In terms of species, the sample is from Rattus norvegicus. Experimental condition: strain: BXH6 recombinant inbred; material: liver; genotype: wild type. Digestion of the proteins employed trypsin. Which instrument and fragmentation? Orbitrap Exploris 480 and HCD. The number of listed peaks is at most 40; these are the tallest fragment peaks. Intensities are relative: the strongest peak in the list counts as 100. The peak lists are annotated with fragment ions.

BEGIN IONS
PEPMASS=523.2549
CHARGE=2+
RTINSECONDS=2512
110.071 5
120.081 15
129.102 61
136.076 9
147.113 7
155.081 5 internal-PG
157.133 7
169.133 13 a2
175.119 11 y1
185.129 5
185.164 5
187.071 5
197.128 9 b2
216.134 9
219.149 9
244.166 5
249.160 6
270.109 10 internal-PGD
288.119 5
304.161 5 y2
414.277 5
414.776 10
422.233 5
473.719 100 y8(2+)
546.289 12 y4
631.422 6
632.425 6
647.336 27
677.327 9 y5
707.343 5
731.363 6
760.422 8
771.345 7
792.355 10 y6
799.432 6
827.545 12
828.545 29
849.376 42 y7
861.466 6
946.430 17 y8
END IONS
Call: VPGDMEIER [0.99]
Modifications: none
Formula: C43H72N12O16S
Intensity explained: 45%
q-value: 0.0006
Protein's organism: Rattus norvegicus
Precursor neutral mass: 1044.495 Da